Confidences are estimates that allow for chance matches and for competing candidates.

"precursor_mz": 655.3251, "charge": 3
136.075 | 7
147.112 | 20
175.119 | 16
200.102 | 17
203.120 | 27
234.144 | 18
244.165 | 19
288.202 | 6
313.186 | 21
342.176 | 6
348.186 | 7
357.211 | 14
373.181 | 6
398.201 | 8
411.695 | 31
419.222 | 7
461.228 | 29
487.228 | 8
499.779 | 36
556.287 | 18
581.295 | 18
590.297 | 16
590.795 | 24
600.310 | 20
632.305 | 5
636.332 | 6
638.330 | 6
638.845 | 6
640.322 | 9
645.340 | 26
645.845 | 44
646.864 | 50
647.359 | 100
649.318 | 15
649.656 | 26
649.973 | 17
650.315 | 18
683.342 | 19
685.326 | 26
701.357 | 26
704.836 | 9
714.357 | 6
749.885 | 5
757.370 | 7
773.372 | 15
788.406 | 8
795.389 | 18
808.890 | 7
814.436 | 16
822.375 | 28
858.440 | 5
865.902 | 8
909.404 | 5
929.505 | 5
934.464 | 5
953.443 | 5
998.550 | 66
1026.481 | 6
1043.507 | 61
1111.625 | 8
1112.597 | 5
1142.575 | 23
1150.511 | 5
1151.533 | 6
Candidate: RTDNLTLNDVHEHANSK
Confidence: very strong
Also possible: none found
Monoisotopic mass: 1962.9508 Da | Backbone bonds with an ion: 13 of 16 | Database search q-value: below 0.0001 | Order not fixed by the main ion series: R1-D3, N8-D9
Fragment matches: 147.112 y(1), 234.144 y(2), 342.176 b(6)-H2O++, 348.186 y(3), 373.181 b(3), 411.695 y(7)++, 419.222 y(4), 461.228 y(8)++, 487.228 b(4), 556.287 y(5), 600.310 b(5), 632.305 y(11)++, 640.322 b(11)++, 649.318 prec-H2O+++, 649.656 prec-H2O+++ isotope, 683.342 b(6)-H2O, 685.326 y(6), 701.357 b(6), 704.836 b(12)++, 773.372 b(13)++, 808.890 b(14)++, 814.436 b(7), 822.375 y(7), 865.902 b(15)++, 1026.481 b(9)-NH3, 1043.507 b(9), 1142.575 b(10), 1150.511 y(10)

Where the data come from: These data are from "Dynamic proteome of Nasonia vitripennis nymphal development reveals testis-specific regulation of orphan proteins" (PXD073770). In terms of species, the sample is from Nasonia vitripennis. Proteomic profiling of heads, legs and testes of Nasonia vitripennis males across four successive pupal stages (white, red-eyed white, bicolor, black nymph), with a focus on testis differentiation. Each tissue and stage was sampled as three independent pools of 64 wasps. Digested with trypsin. Acquired on Q Exactive HF.